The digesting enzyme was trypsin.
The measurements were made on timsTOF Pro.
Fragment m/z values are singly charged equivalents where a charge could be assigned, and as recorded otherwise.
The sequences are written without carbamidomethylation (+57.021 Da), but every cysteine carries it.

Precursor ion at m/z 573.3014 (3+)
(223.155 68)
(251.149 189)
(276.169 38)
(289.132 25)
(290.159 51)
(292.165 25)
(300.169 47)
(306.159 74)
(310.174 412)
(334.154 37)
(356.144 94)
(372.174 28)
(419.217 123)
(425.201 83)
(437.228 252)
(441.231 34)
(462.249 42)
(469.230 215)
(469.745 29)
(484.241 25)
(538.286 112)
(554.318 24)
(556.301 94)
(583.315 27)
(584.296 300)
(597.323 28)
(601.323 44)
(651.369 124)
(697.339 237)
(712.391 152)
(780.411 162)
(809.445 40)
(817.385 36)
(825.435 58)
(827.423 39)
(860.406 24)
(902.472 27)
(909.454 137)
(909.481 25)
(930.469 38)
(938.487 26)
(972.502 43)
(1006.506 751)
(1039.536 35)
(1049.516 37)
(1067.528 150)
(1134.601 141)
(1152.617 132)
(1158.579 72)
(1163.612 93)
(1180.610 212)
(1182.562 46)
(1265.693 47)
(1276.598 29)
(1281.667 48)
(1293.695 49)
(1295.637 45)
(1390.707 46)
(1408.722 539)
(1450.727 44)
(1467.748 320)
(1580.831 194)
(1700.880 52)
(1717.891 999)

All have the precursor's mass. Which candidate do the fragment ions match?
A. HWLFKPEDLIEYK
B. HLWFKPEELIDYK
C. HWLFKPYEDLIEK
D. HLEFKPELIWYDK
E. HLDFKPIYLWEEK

It is B, HLWFKPEELIDYK. Matched b and y ions stand at 14 for A, 22 for B, 10 for C, 7 for D and 3 for E.

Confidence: 0.99
Peak labels: 1717.891: prec+, 1006.506: y8+, 1408.722: b11+, 310.174: y2+, 1467.748: y11+, 584.296: b4+, 437.228: b3+, 697.339: int PEELID, 469.230: int PEEL, 1180.610: b9+, 1580.831: y12+, 251.149: b2+, 780.411: y6+, 712.391: b5+, 1067.528: b8+, 1134.601: y9+, 909.454: y7+, 1152.617: a9+, 651.369: y5+, 419.217: b3-H2O+, 538.286: y4+, 356.144: int PEE, 556.301: a4+, 425.201: y3+, 306.159: int WF-CO, 223.155: a2+, 1293.695: b10+, 1281.667: y10+, 300.169: int LW, 1265.693: a10+, 1390.707: b11-H2O+, 1450.727: y11-NH3+, 462.249: int WFK, 809.445: b6+, 276.169: int FK, 334.154: int WF, 1049.516: b8-H2O+, 1039.536: a8+, 469.745: b7++, 372.174: int EEL, 938.487: b7+, 484.241: int KPEE, 292.165: y2-H2O+